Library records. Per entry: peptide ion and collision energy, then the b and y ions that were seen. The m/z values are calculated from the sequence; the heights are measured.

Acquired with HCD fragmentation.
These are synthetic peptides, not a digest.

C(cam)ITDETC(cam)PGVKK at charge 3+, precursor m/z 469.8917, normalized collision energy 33
(528.350 100) y5
(147.113 24) y1
(275.208 24) y2
(567.777 23) y10^2
(264.679 21) y5^2
(274.122 21) b2
(789.429 19) y7
(688.381 18) y6
(431.298 16) y4
(619.239 15) b5
(490.197 14) b4
(918.471 12) y8
(375.170 11) b3
(517.253 9) y9^2
(459.739 6) y8^2
(1033.498 6) y9
(395.218 5) y7^2
(344.694 4) y6^2
(720.287 4) b6
(374.276 3) y3
(1134.546 2) y10

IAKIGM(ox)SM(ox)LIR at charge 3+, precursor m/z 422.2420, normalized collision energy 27
(576.317 100) y10^2
(540.799 37) y9^2
(839.411 16) y7
(401.287 14) y3
(952.495 12) y8
(175.119 10) y1
(313.223 9) b3
(185.128 8) b2
(635.354 8) y5
(288.203 7) y2
(548.323 4) y4
(426.307 2) b4
(782.390 2) y6
(318.181 1) y5^2
(391.699 1) y6^2

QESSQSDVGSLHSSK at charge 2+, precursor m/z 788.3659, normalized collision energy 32
(1016.501 100) y10
(715.373 87) y7
(1318.623 74) y13
(814.442 63) y8
(458.236 62) y4
(321.177 60) y3
(258.108 59) b2
(929.469 58) y9
(1231.591 37) y12
(658.352 25) y6
(234.145 21) y2
(571.320 21) y5
(1144.559 19) y11
(345.140 18) b3
(659.815 18) y13^2
(616.299 15) y12^2
(147.113 11) y1
(572.783 11) y11^2
(560.231 10) b5
(1429.619 9) b14

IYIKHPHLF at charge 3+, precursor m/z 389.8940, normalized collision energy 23
(527.795 100) y8^2
(390.239 49) b3
(446.264 40) y7^2
(389.722 18) y6^2
(166.086 17) y1
(445.256 15) b7^2
(513.282 13) y4
(277.155 11) b2
(778.436 10) y6
(501.798 7) b8^2
(650.341 7) y5
(279.170 5) y2
(416.229 4) y3
(325.674 2) y5^2
(889.504 2) b7

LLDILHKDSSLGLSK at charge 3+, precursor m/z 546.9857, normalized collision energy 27
(706.891 100) y13^2
(763.433 38) y14^2
(227.175 11) b2
(592.835 10) y11^2
(649.377 10) y12^2
(536.293 9) y10^2
(342.202 5) b3
(806.425 4) y8
(934.520 4) y9
(234.145 3) y2
(691.398 3) y7
(404.250 2) y4
(467.764 2) y9^2
(1071.579 2) y10
(147.113 1) y1
(604.366 1) y6

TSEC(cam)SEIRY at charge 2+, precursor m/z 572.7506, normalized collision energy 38
(827.372 100) y6
(667.341 76) y5
(956.414 56) y7
(451.266 54) y3
(189.087 41) b2
(338.182 23) y2
(1043.446 22) y8
(580.309 21) y4
(182.081 9) y1
(414.189 4) y6^2
(318.130 3) b3

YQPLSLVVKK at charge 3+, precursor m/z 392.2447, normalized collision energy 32
(673.461 100) y6
(275.208 84) y2
(292.129 71) b2
(374.276 66) y3
(473.345 50) y4
(147.113 49) y1
(786.545 45) y7
(442.302 39) y8^2
(586.429 21) y5
(237.176 6) y4^2
(389.182 4) b3
(393.776 4) y7^2
(502.266 4) b4
(589.298 4) b5
(293.718 3) y5^2
(337.234 3) y6^2
(187.642 2) y3^2

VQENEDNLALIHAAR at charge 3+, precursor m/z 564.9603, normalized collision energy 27
(733.373 100) y13^2
(228.134 49) b2
(454.252 33) y4
(724.362 32) b13^2
(668.852 31) y12^2
(751.457 27) y7
(567.336 26) y5
(680.420 25) y6
(547.309 15) y10^2
(611.831 15) y11^2
(317.193 11) y3
(357.177 8) b3
(489.796 8) y9^2
(340.714 7) y6^2
(376.232 7) y7^2
(797.403 7) y14^2
(227.630 5) y4^2
(432.774 5) y8^2
(829.332 5) b7
(864.541 5) y8
(175.119 4) y1
(246.156 4) y2
(284.172 4) y5^2
(715.289 3) b6
(1093.611 3) y10
(600.262 2) b5
(1013.453 2) b9
(1222.654 2) y11
(942.416 1) b8

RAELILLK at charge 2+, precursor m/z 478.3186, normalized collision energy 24
(696.440 100) b6
(809.524 76) b7
(147.113 50) y1
(583.356 45) b5
(260.197 36) y2
(348.724 11) b6^2
(373.281 11) y3
(357.188 4) b3
(599.449 3) y5
(292.182 2) b5^2
(799.529 2) y7

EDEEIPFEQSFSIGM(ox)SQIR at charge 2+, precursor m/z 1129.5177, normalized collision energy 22
(821.898 100) y14^2
(1642.789 97) y14
(616.246 49) b5
(503.162 35) b4
(707.350 29) y6
(878.440 16) y15^2
(907.467 16) y8
(1141.567 15) y10
(1269.626 12) y11
(175.119 8) y1
(1398.668 8) y12
(820.435 7) y7
(374.119 6) b3
(503.294 6) y4
(989.410 6) b8
(1117.468 6) b9
(1007.483 5) y17^2
(1351.569 5) b11
(1551.685 5) b13
(942.962 2) y16^2
(416.262 1) y3
(650.329 1) y5
(1204.500 1) b10